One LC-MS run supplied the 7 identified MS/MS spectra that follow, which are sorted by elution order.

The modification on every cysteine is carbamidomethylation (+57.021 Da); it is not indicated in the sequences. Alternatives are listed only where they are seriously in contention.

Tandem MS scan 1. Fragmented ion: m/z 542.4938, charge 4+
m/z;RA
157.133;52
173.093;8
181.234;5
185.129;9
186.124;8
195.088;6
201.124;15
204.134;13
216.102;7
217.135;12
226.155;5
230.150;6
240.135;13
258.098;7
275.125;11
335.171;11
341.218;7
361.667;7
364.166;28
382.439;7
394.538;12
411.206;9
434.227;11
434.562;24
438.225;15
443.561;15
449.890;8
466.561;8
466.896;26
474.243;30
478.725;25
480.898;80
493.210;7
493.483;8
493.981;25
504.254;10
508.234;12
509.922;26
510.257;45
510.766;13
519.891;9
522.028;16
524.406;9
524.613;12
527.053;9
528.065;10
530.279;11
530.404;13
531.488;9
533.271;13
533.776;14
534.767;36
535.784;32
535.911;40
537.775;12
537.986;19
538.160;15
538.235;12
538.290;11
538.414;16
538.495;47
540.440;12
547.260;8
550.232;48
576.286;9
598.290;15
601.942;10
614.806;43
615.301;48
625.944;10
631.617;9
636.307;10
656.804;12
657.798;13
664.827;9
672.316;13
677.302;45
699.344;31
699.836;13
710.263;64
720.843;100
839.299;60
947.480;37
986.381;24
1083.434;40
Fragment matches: 204.13 -> y2 +GK, 364.17 -> y3 +C, 493.21 -> y4 +E, 550.23 -> y5 +G, 710.26 -> y6 +C, 839.30 -> y7 +E, 986.38 -> y8 +F, 1083.43 -> y9 +P, 631.62 -> y16(3+), 677.30 -> y17(3+) +H, 508.23 -> y17(4+), 275.13 -> b2 +HH, 335.17 -> b5(2+) +RTH, 478.73 -> b8(2+) +TGE, 394.54 -> b10(3+) +KP, 664.83 -> b11(2+) +F, 443.56 -> b11(3+), 601.94 -> b15(3+), 186.12 -> y2-H2O, 533.78 -> b9-H2O(2+), 720.84 -> b12-NH3(2+), 537.99 -> precursor-H2O(4+), 538.24 -> precursor-NH3(4+)
Peptide: HHRTHTGEKPFECGECGK [near certain]
Mass error: -1.0 ppm

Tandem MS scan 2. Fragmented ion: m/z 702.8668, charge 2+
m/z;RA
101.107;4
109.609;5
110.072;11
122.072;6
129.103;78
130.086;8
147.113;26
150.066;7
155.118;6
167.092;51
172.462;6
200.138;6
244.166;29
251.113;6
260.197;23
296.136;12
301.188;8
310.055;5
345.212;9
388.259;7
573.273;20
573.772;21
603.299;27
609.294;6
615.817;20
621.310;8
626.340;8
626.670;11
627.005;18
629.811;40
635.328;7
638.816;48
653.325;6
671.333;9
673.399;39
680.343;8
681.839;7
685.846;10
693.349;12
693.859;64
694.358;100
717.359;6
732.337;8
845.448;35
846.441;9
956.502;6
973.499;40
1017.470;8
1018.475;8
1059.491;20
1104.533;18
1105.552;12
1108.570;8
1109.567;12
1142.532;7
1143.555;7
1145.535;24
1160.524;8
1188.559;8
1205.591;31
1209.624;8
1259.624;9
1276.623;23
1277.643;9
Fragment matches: 147.11 -> y1 +K, 260.20 -> y2 +L, 388.26 -> y3 +Q, 673.40 -> y5 +RE, 845.45 -> y7 +GD, 973.50 -> y8 +Q, 1104.53 -> y9 +M, 1205.59 -> y10 +T, 603.30 -> y10(2+), 1276.62 -> y11 +A, 638.82 -> y11(2+), 200.14 -> b2 +KA, 301.19 -> b3 +T, 732.34 -> b7, 1017.47 -> b9 +RE, 1145.54 -> b10 +Q, 573.27 -> b10(2+), 629.81 -> b11(2+) +L, 129.10 -> y1-H2O, 130.09 -> y1-NH3, 1188.56 -> y10-NH3, 1259.62 -> y11-NH3, 621.31 -> b11-NH3(2+), 101.11 -> a1, 693.86 -> precursor-H2O(2+), 694.36 -> precursor-NH3(2+), 573.77 -> b10(2+) iso1, 1018.48 -> b9 iso1
Peptide: KATMQGDREQLK [near certain]
Mass error: -0.0 ppm

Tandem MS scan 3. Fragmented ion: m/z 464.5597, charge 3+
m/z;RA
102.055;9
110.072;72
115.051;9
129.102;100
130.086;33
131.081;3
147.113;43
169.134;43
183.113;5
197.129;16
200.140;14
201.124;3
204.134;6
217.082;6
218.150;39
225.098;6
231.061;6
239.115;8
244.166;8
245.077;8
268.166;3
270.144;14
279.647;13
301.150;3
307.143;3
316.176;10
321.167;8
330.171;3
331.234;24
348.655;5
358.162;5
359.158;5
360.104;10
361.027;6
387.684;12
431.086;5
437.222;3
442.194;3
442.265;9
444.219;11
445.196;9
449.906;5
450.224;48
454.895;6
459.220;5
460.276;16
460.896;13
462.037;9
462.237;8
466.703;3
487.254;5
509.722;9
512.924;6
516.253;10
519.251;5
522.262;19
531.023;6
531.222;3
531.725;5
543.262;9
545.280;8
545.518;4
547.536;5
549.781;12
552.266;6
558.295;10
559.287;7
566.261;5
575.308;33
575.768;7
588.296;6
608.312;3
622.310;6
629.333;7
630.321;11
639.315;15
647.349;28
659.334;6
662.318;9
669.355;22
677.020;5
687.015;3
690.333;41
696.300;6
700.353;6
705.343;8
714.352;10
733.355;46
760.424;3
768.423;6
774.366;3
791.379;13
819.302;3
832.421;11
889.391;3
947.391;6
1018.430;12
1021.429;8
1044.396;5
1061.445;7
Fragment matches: 147.11 -> y1 +K, 218.15 -> y2 +A, 331.23 -> y3 +I, 460.28 -> y4 +E, 575.31 -> y5 +D, 690.33 -> y6 +D, 791.38 -> y7 +T, 1021.43 -> y9 +DD, 639.32 -> y11(2+) +KK, 115.05 -> b1 +(carb)-A, 301.15 -> b5(2+), 466.70 -> b8(2+) +TDD, 1061.45 -> b9 +E, 531.22 -> b9(2+), 129.10 -> y1-H2O, 130.09 -> y1-NH3, 200.14 -> y2-H2O, 201.12 -> y2-NH3, 442.27 -> y4-H2O, 387.68 -> y7-NH3(2+), 445.20 -> y8-NH3(2+), 566.26 -> y10-H2O(2+), 358.16 -> internal DEI, 359.16 -> internal KDD, 360.10 -> internal DDE, 487.25 -> internal KKDD, 102.06 -> imm E
Peptide: (carb)-AKKDDTDDEIAK [near certain]
Mass error: -0.2 ppm

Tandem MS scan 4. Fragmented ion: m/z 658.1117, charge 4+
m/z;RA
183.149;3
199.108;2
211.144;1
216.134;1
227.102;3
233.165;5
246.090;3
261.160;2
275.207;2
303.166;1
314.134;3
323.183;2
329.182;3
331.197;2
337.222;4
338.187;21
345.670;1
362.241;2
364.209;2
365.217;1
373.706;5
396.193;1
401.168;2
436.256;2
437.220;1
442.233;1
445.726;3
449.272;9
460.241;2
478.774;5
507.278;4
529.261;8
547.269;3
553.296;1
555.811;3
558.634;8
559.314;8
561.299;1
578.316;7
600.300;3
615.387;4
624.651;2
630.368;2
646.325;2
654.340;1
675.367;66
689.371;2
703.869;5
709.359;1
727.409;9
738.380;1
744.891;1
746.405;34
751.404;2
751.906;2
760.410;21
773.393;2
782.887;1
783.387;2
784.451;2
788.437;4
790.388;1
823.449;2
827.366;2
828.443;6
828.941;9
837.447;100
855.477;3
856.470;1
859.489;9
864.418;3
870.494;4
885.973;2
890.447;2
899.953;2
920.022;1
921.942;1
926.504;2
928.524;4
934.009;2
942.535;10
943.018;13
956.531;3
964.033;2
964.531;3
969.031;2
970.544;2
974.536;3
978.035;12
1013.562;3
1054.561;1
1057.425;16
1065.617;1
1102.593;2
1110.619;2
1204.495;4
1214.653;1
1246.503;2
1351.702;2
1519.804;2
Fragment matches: 275.21 -> y2 +KK, 362.24 -> y3 +S, 449.27 -> y4 +S, 578.32 -> y5 +E, 675.37 -> y6 +P, 338.19 -> y6(2+), 746.41 -> y7 +A, 373.71 -> y7(2+), 859.49 -> y8 +I, 478.77 -> y9(2+) +P, 1013.56 -> y10 +G, 1110.62 -> y11 +P, 555.81 -> y11(2+), 870.49 -> y16(2+), 920.02 -> y17(2+) +V, 970.54 -> y18(2+) +T, 323.18 -> b3 +KGH, 460.24 -> b4 +H, 345.67 -> b6(2+) +TE, 396.19 -> b7(2+) +T, 890.45 -> b8 +V, 445.73 -> b8(2+), 654.34 -> b11(2+) +FNR, 703.87 -> b12(2+) +V, 1519.80 -> b13 +L, 760.41 -> b13(2+), 837.45 -> b15(2+) +PG, 558.63 -> b15(3+), 885.97 -> b16(2+) +P, 978.04 -> b18(2+) +IA, 828.44 -> b23(3+), 216.13 -> y4-H2O(2+), 329.18 -> y6-H2O(2+), 442.23 -> b4-H2O, 751.40 -> b13-H2O(2+), 828.94 -> b15-NH3(2+), 934.01 -> b17-NH3(2+), 969.03 -> b18-H2O(2+), 183.15 -> internal LP-CO, 199.11 -> internal PE-CO, 211.14 -> internal LP, 227.10 -> internal PE, 303.17 -> internal SSK, 314.13 -> internal PES, 365.22 -> internal LPGP, 401.17 -> internal PESS, 436.26 -> internal PGPIA, 529.26 -> internal PESSK, 751.91 -> b13-H2O(2+) iso1
Peptide: KGHHTETVFNRVLPGPIAPESSKK [near certain]
Mass error: +1.5 ppm

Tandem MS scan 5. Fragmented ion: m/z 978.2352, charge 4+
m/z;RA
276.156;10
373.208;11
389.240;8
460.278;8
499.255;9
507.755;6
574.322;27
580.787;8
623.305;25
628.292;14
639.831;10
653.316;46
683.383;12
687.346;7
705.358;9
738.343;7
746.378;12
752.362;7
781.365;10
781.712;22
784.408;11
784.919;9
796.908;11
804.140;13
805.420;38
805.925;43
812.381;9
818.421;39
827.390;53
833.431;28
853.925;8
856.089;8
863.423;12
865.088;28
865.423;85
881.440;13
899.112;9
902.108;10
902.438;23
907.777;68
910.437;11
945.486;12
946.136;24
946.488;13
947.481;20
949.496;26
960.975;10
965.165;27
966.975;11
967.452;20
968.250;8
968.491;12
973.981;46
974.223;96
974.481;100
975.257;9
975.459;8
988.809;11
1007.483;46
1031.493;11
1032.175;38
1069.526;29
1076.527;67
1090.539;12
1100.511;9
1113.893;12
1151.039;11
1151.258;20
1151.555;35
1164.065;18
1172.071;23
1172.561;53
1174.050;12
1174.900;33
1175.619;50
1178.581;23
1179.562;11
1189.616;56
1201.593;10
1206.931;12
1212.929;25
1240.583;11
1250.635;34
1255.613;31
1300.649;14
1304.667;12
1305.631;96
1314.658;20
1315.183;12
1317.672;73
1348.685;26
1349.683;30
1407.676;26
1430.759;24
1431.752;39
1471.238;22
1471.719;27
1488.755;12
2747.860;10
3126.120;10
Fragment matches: 276.16 -> y2 +EK, 389.24 -> y3 +L, 460.28 -> y4 +A, 574.32 -> y5 +N, 705.36 -> y6 +M, 947.48 -> y8 +EL, 1076.53 -> y9 +E, 1189.62 -> y10 +I, 1317.67 -> y11 +Q, 1430.76 -> y12 +L, 784.41 -> y13(2+) +H, 1151.04 -> y20(2+), 683.38 -> b11(2+), 805.42 -> b13(2+) +ED, 1007.48 -> b17(2+), 1172.07 -> b20(2+) +NSQ, 781.71 -> b20(3+), 1240.58 -> b21(2+) +H, 827.39 -> b21(3+), 865.09 -> b22(3+) +L, 907.78 -> b23(3+) +Q, 945.49 -> b24(3+) +I, 1031.49 -> b26(3+) +EE, 687.35 -> y6-H2O, 1300.65 -> y11-NH3, 781.37 -> b7-NH3, 796.91 -> b13-NH3(2+), 973.98 -> precursor-NH3(4+), 805.93 -> b13(2+) iso1, 865.42 -> b22(3+) iso1, 974.22 -> precursor-NH3(4+) iso1, 974.48 -> precursor-NH3(4+) iso2, 1431.75 -> y12 iso1
Peptide: NAQLLEEVRRREDSMADNSQHLQIEELMNALEK [very likely]
Mass error: +0.2 ppm

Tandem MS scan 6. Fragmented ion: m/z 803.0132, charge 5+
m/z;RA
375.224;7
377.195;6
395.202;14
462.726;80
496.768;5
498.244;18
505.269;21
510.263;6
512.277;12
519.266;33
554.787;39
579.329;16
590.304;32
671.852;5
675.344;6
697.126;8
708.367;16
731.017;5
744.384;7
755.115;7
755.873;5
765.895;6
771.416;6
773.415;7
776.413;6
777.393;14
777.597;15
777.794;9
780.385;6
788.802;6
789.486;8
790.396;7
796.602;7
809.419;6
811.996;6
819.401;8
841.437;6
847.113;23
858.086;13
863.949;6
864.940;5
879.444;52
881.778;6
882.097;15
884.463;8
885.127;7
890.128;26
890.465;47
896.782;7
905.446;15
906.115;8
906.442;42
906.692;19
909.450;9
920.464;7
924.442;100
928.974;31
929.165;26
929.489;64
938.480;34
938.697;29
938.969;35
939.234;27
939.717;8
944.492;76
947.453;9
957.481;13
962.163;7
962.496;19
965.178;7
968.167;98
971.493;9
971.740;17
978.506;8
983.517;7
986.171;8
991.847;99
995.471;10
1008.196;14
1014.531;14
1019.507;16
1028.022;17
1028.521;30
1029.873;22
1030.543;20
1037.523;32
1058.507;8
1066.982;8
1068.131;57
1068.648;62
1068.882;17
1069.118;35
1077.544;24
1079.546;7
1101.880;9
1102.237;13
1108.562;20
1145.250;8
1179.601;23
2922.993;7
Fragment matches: 375.22 -> y3 +DIK, 512.28 -> y4 +H, 675.34 -> y5 +Y, 879.44 -> y15(2+), 928.97 -> y16(2+) +V, 978.51 -> y17(2+) +V, 847.11 -> y22(3+), 890.13 -> y23(3+) +E, 944.49 -> y24(3+) +Y, 968.17 -> y25(3+) +A, 991.85 -> y26(3+) +A, 395.20 -> b3 +KHE, 579.33 -> b5 +AI, 708.37 -> b6 +E, 809.42 -> b7 +T, 924.44 -> b8 +D, 462.73 -> b8(2+), 1037.52 -> b9 +I, 519.27 -> b9(2+), 1108.56 -> b10 +A, 554.79 -> b10(2+), 1179.60 -> b11 +A, 590.30 -> b11(2+), 1028.02 -> b18(2+), 1077.54 -> b19(2+) +V, 920.46 -> y16-NH3(2+), 377.20 -> b3-H2O, 906.44 -> b8-H2O, 1019.51 -> b9-H2O, 510.26 -> b9-H2O(2+), 890.47 -> y23(3+) iso1, 1028.52 -> b18(2+) iso1
Peptide: KHEAIETDIAAYEERVQAVVAVARELEAENYHDIK at M+1 [very likely]

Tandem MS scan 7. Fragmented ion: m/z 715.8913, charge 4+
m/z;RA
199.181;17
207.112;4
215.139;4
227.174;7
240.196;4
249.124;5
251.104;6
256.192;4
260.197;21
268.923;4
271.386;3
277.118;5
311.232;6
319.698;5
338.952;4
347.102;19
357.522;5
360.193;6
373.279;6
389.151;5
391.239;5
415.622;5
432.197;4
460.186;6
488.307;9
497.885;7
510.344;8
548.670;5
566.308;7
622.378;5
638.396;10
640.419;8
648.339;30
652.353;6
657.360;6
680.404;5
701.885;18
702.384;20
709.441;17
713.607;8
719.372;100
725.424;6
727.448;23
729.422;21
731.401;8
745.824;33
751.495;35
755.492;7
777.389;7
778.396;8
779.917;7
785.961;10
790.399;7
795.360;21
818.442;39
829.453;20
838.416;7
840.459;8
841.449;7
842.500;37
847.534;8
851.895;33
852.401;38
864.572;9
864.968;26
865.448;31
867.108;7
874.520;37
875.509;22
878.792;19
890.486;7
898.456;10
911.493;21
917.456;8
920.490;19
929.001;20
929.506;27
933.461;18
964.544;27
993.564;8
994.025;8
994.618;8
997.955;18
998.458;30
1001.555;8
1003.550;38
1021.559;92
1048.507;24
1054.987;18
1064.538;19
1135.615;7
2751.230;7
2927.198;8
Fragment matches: 260.20 -> y2 +IK, 373.28 -> y3 +I, 488.31 -> y4 +D, 648.34 -> y5 +C, 719.37 -> y6 +A, 360.19 -> y6(2+), 818.44 -> y7 +V, 933.46 -> y8 +D, 1048.51 -> y9 +D, 779.92 -> y13(2+), 829.45 -> y14(2+) +V, 864.97 -> y15(2+) +A, 929.00 -> y16(2+) +Q, 227.17 -> b2 +LL, 640.42 -> b6, 727.45 -> b7 +S, 874.52 -> b8 +F, 1003.55 -> b9 +E, 566.31 -> b10(2+) +Q, 729.42 -> b13(2+) +AVR, 785.96 -> b14(2+) +I, 842.50 -> b15(2+) +L, 1021.56 -> b18(2+) +QDD, 920.49 -> y16-NH3(2+), 709.44 -> b7-H2O, 199.18 -> a2, 249.12 -> internal FE-CO, 277.12 -> internal FE, 347.10 -> internal ACD, 389.15 -> internal CDI, 460.19 -> internal ACDI, 929.51 -> y16(2+) iso1
Peptide: LLARSVSFEQAVRILQDDVACDIIK at M+1 [very likely]

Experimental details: The biological material was derived from Homo sapiens. Experimental condition: strain: U2OS; treatment: untreated; time: 0 h; extract: His10-SUMO-2 conjugate purification (denaturing). The protease used was trypsin. Ions fragmented via HCD.